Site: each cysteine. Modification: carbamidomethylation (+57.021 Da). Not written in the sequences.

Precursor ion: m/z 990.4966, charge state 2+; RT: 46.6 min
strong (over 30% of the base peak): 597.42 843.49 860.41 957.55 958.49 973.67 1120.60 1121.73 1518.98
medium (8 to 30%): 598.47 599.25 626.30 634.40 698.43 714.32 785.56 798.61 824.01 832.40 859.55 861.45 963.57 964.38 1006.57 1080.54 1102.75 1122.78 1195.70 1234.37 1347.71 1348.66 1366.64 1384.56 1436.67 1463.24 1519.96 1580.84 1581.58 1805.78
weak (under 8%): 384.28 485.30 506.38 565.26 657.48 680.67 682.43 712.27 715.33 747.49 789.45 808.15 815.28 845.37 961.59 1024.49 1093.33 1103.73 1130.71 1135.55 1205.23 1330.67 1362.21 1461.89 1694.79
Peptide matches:
- FDAQGNNIYGDSTPVLIR | firm
Modifications: none
Molecular formula: C87H134N24O29
Intensity explained: 50%
Protein match: Leucine-binding protein domain-containing protein (ACA1_279470, L8H749)
Species: Acanthamoeba castellanii
Measured neutral mass: 1978.979 Da
Order not shown by the fragments: F1-D2, P14-I17
Identified fragments:
384.28  y3-NH3
597.42  y5
598.47  y5 iso1
698.43  y6
747.49  b7
785.56  y7
824.01  y15++
832.40  a8
843.49  b8-NH3
859.55  y16++
860.41  b8
861.45  b8 iso1
957.55  y9
1080.54  b10
1120.60  y10
1330.67  y12-NH3
1347.71  y12
1366.64  b13-NH3
1461.89  y13
1518.98  y14
1519.96  y14 iso1
1805.78  b17

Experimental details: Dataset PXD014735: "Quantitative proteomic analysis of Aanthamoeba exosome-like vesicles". The sample was obtained from Acanthamoeba castellanii. Conditions of this sample: strain: ATCC 30010; material: extracellular vesicles from culture supernatant; medium: PYG medium (proteose peptone yeast extract glucose); extract: exosome-like vesicle protein, trypsin digest, desalted. Enzyme used for proteolysis: trypsin. The fragmentation method was CID, and the measurements were made on LTQ Orbitrap. Fragment m/z values are accurate only to about 0.5.